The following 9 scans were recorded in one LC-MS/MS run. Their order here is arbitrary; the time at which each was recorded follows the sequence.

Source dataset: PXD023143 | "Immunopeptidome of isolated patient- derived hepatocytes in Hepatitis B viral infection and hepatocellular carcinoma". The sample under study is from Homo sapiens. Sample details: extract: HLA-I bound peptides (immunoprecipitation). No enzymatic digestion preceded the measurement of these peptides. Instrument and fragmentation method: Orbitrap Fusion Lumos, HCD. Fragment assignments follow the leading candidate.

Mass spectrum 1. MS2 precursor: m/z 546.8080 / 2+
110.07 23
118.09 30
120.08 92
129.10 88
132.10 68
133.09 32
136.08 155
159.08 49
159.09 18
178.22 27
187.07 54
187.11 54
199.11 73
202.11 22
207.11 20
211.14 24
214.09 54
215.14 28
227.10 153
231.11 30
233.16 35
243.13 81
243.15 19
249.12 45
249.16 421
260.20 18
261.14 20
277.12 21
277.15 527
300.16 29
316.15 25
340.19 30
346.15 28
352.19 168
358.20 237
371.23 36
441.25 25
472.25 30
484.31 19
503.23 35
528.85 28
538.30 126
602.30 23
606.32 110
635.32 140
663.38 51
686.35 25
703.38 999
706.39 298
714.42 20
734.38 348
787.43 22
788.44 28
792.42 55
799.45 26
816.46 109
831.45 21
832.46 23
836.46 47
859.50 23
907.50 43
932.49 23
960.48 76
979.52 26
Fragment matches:
y6	703.38
b2	277.15
a2	249.16
y6²⁺	352.19
imm(Y)	136.08
p-NH3²⁺	538.30
y5	606.32
y7	816.46
imm(F)	120.08
internal-PT	199.11
y8	979.52
internal-PTNK	441.25
y6-NH3	686.35
internal-IP	211.14
internal-NK	243.15
Interpretation: IYIPPTNKF
Confidence: near certain
Further peaks fit a co-eluting peptide: DALEFQQKL/2 at m/z 546.29, with y1 132.10, b2 187.07, y2 260.20, b3 300.16, y5 663.38, y6 792.42, b8 960.48
RT: 60.8 min

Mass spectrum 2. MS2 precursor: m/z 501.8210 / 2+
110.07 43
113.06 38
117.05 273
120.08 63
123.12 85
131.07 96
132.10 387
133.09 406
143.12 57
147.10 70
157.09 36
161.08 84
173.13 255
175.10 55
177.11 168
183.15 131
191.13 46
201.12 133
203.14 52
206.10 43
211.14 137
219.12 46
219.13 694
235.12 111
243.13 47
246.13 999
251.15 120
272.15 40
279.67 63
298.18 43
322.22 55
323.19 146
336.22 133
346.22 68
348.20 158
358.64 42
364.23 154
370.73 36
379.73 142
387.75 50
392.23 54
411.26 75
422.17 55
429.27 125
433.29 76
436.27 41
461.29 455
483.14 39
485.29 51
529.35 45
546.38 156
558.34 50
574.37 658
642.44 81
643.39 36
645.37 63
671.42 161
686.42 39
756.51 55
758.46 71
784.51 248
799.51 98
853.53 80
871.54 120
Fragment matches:
y2	219.13
b5	574.37
b4	461.29
y1	132.10
b7	784.51
b6	671.42
b3	348.20
a5	546.38
internal-HLI	364.23
b2	211.14
b6²⁺	336.22
y2-H2O	201.12
a2	183.15
y4	429.27
internal-HL	251.15
b8	871.54
internal-PH	235.12
b8-H2O	853.53
a4	433.29
y4-H2O	411.26
a7	756.51
y7-H2O²⁺	387.75
internal-PHLIP	558.34
internal-PLS	298.18
imm(H)	110.07
b8²⁺	436.27
Interpretation: LPHLIPLSI
Confidence: near certain
RT: 87.6 min

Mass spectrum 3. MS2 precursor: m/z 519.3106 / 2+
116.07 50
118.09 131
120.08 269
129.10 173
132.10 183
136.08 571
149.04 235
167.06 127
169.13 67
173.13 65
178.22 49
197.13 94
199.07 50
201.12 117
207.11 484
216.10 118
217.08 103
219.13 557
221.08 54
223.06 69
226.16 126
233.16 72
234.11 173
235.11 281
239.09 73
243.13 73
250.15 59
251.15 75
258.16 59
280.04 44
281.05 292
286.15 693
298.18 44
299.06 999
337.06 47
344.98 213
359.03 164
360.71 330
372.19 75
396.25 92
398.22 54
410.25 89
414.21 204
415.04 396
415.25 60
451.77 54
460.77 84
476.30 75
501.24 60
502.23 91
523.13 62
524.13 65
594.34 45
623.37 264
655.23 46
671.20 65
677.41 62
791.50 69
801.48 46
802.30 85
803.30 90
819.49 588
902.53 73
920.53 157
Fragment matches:
b7	819.49
y2	219.13
b6²⁺	360.71
imm(F)	120.08
b5	623.37
b8	920.53
y1	118.09
b2	226.16
y2-H2O	201.12
b7²⁺	410.25
b8²⁺	460.77
b4	476.30
b8-H2O	902.53
a7	791.50
y4	415.25
internal-HLF	398.22
b8-H2O²⁺	451.77
b7-H2O	801.48
internal-PVT	298.18
Interpretation: KPHLFPVTV
Confidence: near certain
RT: 60.7 min

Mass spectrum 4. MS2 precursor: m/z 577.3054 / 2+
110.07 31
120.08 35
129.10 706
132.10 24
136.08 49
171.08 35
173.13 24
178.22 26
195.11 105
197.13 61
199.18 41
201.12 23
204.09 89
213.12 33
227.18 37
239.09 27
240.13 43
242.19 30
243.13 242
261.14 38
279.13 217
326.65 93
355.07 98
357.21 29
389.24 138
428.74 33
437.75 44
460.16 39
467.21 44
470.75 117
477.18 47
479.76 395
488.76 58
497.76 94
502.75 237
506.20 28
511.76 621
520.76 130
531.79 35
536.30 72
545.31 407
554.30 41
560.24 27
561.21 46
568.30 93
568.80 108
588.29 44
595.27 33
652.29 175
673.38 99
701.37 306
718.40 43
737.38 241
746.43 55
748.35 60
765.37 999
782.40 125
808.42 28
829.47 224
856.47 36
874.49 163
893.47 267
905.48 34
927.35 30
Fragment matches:
b6	765.37
b8²⁺	511.76
p-CH4SO²⁺	545.31
b6-CH4SO	701.37
b7	893.47
y2-H2O	243.13
a6	737.38
b8-H2O²⁺	502.75
b7-CH4SO	829.47
b5	652.29
y3	389.24
p-NH3²⁺	568.80
p-H2O²⁺	568.30
b5²⁺	326.65
b6-NH3	748.35
imm(Y)	136.08
b5-CH4SO	588.29
b3	467.21
y2	261.14
b4	595.27
internal-LK	242.19
y1	132.10
Interpretation: RYM(+15.99)QGLKEL
Confidence: near certain
RT: 38.3 min

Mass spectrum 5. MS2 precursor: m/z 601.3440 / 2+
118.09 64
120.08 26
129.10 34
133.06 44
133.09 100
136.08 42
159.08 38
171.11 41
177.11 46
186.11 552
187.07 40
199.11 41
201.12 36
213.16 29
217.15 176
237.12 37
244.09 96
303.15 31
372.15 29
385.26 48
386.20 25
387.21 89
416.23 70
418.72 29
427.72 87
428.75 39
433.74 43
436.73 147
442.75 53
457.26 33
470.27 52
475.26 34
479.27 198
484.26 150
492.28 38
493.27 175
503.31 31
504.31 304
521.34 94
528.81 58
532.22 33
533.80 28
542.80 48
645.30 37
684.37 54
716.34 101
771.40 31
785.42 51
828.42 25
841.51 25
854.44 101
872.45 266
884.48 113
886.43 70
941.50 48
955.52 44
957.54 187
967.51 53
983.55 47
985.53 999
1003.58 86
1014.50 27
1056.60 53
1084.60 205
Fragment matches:
b9	985.53
b8	872.45
b10	1084.60
a9	957.54
y2	217.15
b9²⁺	493.27
b9-H2O²⁺	484.26
b8²⁺	436.73
b8-H2O	854.44
b8-H2O²⁺	427.72
y9	1003.58
y1	118.09
b6	684.37
b9-H2O	967.51
a10	1056.60
b7	785.42
b10²⁺	542.80
a2	171.11
b2	199.11
internal-SL	201.12
internal-LV	213.16
b10-H2O²⁺	533.80
Interpretation: TPSERITSLVV
Confidence: near certain
RT: 63.5 min

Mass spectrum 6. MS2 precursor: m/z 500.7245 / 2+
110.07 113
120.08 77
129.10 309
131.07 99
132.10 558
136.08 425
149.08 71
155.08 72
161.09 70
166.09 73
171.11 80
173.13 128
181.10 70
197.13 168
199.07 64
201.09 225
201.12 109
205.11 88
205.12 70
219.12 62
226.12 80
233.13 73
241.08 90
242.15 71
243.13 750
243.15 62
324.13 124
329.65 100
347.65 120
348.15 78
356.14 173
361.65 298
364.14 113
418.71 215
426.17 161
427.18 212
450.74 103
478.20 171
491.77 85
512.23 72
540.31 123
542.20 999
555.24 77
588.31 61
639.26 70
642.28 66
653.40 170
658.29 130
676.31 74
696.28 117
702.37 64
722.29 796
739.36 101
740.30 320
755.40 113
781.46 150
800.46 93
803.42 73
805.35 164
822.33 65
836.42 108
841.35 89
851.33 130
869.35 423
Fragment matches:
b5	542.20
b7-H2O	722.29
y2-H2O	243.13
y1	132.10
b8	869.35
b7	740.30
b7-H2O²⁺	361.65
b4	427.18
b3	356.14
b5-CH4SO	478.20
b8-CH4SO	805.35
b8-H2O²⁺	426.17
b8-H2O	851.33
internal-HAD	324.13
imm(H)	110.07
a8	841.35
b7-CH4SO	676.31
b2-CH4SO	155.08
b6	639.26
Interpretation: M(+15.99)AHADPTEL
Confidence: near certain
RT: 37.6 min

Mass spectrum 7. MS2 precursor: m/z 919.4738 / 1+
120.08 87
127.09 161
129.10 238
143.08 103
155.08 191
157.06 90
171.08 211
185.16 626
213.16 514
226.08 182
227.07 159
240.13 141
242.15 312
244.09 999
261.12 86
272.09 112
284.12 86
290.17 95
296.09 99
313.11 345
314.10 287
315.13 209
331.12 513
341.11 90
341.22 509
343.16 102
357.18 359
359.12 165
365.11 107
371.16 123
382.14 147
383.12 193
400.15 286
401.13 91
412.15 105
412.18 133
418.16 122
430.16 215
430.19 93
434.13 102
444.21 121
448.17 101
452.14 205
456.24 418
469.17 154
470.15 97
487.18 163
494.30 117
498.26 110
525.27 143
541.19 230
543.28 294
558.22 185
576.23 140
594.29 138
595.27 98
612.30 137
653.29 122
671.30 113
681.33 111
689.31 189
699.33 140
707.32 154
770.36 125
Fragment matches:
a2	185.16
b2	213.16
internal-QDS	331.12
b3	341.22
b4	456.24
internal-IQD	357.18
internal-QDS-H2O	313.11
b5	543.28
y7-H2O	689.31
y7	707.32
b5-H2O	525.27
b7-H2O	699.33
b6-H2O	612.30
b8-H2O	770.36
internal-QDSS	418.16
internal-IQDS	444.21
y3	290.17
Interpretation: VIQDSSSAL
Confidence: near certain
RT: 44.6 min

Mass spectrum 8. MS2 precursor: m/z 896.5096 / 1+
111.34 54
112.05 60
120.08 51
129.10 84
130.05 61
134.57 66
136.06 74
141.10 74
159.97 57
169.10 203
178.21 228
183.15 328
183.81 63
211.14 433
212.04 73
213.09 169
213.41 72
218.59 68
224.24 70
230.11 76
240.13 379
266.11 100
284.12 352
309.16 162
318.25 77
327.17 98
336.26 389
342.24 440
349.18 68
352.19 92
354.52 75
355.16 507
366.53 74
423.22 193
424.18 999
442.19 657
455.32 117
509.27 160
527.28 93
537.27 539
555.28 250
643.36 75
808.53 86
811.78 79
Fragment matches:
b5-H2O	424.18
b5	442.19
b6-H2O	537.27
b4	355.16
y3	342.24
internal-LP	211.14
internal-PAA	240.13
b3	284.12
internal-LP-CO	183.15
b6	555.28
internal-PA	169.10
b2	213.09
y4	455.32
a4	327.17
a6	527.28
internal-AAS	230.11
internal-PA-CO	141.10
Interpretation: DPAASLPII
Confidence: near certain
RT: 84.3 min

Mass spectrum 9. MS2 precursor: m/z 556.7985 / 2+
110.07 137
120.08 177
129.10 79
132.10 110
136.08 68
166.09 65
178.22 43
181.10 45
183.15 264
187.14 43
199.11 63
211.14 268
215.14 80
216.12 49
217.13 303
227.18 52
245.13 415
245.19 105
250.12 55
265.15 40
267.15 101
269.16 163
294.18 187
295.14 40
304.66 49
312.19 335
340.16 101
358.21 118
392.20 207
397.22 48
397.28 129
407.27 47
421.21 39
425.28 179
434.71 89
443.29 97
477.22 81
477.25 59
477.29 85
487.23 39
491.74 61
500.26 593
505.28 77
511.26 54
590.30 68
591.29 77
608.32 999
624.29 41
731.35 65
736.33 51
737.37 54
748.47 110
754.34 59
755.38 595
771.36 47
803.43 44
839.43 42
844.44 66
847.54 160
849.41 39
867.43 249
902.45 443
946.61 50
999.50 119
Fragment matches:
y5	608.32
y6	755.38
y8²⁺	500.26
y7	902.45
internal-PF	245.13
internal-PF-CO	217.13
b2	211.14
a2	183.15
internal-PFF	392.20
imm(F)	120.08
y2	269.16
imm(H)	110.07
y8	999.50
b3	358.21
y1	132.10
internal-PNQ	340.16
internal-FF-CO	267.15
a4	477.29
internal-PNQH	477.22
y5-NH3	591.29
b4	505.28
b7	844.44
internal-PFFPNQ	731.35
y8-NH3²⁺	491.74
y4	511.26
y5²⁺	304.66
y3	397.22
internal-FF	295.14
internal-FPNQ	487.23
Interpretation: LPFFPNQHI
Confidence: near certain
RT: 75.1 min